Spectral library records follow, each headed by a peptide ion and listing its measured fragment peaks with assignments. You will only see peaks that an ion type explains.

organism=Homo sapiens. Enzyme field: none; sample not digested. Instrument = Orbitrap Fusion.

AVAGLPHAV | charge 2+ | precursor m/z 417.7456
86.0962	7	L/I immonium
110.0712	5	H immonium
143.1179	54	a2
171.1129	31	b2
181.1088	1	internal HA-CO
207.1243	7	internal PH-CO
209.1037	3	internal HA
235.1192	26	internal PH
242.1503	6	b3
299.1721	1	b4
306.1565	4	internal PHA
326.1829	7	y3
384.2605	1	a5
405.2252	4	y4-H2O
412.2562	1	b5
423.2360	27	y4
536.3198	3	y5
593.3414	19	y6
646.3668	2	b7
664.3779	100	y7
763.4465	3	y8
834.4840	10	parent
Certainty: very high

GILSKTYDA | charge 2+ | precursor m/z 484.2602
84.0808	17	K-NH3 immonium
86.0962	54	L/I immonium
143.1179	53	a2
171.1129	23	b2
597.2904	9	y5
684.3210	43	y6
797.4035	100	y7
878.4625	10	b8
Certainty: very high

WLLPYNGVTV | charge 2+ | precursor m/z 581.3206
86.0960	30	L/I immonium
118.0858	15	y1
159.0915	8	W immonium
201.1234	8	y2-H2O
219.1337	77	y2
233.1286	14	internal PY-CO
261.1237	7	internal PY
272.1757	36	a2
300.1706	37	b2
375.1656	13	internal PYN
413.2554	28	b3
432.1875	14	internal PYNG
531.2559	11	internal PYNGV
632.3068	7	internal PYNGVT
731.3695	15	y7-H2O
749.3832	61	y7
787.4121	9	b6
827.4075	9	b7-NH3
844.4379	15	b7
862.4617	7	y8
915.5073	9	a8
926.4776	12	b8-NH3
943.5042	100	b8
1044.5520	30	b9
Certainty: very high

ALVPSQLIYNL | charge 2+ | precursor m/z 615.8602
86.0958	27	L/I immonium
132.1018	7	y1
136.0757	13	Y immonium
157.1333	23	a2
185.1281	31	b2
246.1447	11	y2
284.1967	19	b3
313.1502	11	internal PSQ
409.2082	11	y3
426.2331	21	internal PSQL
522.2903	10	y4
539.3164	11	internal PSQLI
709.4215	15	b7
822.5042	20	b8
930.4976	11	y8-NH3
947.5212	100	y8
Certainty: very high

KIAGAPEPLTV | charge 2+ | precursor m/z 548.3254
84.0813	11	K-NH3 immonium
86.0967	11	L/I immonium
118.0872	7	y1
183.1508	6	internal PL-CO
201.1249	4	y2-H2O
211.1457	4	internal PL
219.1359	28	y2
227.1048	6	internal PE
294.1838	3	internal PLT-H2O
312.1950	6	internal PLT
324.1581	3	internal PEP
411.2648	6	y4-H2O
413.2913	5	a5
429.2748	11	y4
441.2861	20	b5
639.3882	5	a7
655.3723	10	y6
667.3835	43	b7
849.5278	6	a9
854.4697	3	y9
877.5214	52	b9
960.5603	7	b10-H2O
978.5708	51	b10
1095.6509	100	parent
Certainty: very high